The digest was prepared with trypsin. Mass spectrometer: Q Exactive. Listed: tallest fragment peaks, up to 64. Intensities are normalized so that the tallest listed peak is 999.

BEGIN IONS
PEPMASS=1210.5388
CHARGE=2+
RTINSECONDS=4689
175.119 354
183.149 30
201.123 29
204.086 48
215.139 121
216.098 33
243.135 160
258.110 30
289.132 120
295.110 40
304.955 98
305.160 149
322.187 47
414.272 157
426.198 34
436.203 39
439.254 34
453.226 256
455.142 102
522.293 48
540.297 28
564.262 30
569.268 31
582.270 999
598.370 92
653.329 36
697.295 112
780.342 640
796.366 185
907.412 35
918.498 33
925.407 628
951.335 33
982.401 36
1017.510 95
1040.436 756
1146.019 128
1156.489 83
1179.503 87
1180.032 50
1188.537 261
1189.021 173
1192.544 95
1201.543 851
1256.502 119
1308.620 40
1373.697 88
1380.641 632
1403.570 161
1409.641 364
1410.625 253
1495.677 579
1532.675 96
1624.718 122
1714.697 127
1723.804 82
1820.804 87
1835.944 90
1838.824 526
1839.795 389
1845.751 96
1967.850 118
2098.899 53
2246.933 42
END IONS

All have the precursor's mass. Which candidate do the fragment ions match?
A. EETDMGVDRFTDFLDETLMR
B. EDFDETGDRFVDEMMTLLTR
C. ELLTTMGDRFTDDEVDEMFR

The answer is C.

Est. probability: 99%
Matched peaks: 582.270 = y(4); 1201.543 = precursor-H2O^2+; 1040.436 = y(8); 780.342 = y(12)^2+; 1380.641 = b(12); 925.407 = y(7); 1495.677 = b(13); 1838.824 = b(16); 175.119 = y(1); 453.226 = y(3); 796.366 = y(6); 1403.570 = y(11); 243.135 = b(2); 305.160 = y(2)-NH3; 1146.019 = y(19)^2+; 1714.697 = y(14)-NH3; 1624.718 = b(14); 215.139 = a(2); 1256.502 = y(10); 1967.850 = b(17); 697.295 = y(5); 1845.751 = y(15)-NH3; 1017.510 = b(9); 1820.804 = b(16)-H2O; 1723.804 = b(15); 2098.899 = b(18); 322.187 = y(2); 436.203 = y(3)-NH3; 982.401 = y(16)^2+; 439.254 = b(4)-H2O; 564.262 = y(4)-H2O; 540.297 = b(5)-H2O